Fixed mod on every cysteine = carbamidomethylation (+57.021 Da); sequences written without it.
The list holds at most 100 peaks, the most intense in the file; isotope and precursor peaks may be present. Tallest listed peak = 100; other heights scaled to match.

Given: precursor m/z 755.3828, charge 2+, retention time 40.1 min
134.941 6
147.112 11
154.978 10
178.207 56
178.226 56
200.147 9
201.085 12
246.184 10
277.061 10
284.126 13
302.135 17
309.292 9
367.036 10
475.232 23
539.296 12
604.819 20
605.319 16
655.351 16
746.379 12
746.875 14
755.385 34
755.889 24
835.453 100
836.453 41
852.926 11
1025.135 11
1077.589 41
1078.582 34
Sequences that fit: {"EATMK[+114.0429]GSSSASIVK": 0.90}
PTMs: a diglycine remnant of ubiquitin on K5
Elemental formula: C61H108N18O24S
Bonds covered: 6 of 13
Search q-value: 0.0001
Organism: Homo sapiens
Precursor neutral mass: 1508.751 Da
Peaks accounted for:
ion	m/z
y1	147.112
y2	246.184
y9	835.453
y10	1077.589
y10++	539.296
y11++	604.819
y12++	655.351
b2	201.085
b3	302.135
b3-H2O	284.126
p-H2O++	746.379
p-NH3++	746.875
p++	755.385
int. TMK[+114.0429]	475.232
y11++ M+1	605.319
p++ M+1	755.889
y9 M+1	836.453

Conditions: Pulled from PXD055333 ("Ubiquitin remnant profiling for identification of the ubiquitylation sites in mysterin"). This one is from Homo sapiens. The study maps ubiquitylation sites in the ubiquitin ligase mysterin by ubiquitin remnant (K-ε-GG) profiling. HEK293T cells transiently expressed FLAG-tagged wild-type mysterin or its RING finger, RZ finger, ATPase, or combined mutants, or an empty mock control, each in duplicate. Sample conditions: strain: HEK293T; material: cells; genotype: mysterin RING finger mutant (H4014N) overexpression; extract: K-ε-GG ubiquitin remnant peptide enrichment. Digestion of the proteins employed trypsin. Recorded with HCD fragmentation (instrument: Orbitrap Fusion Lumos).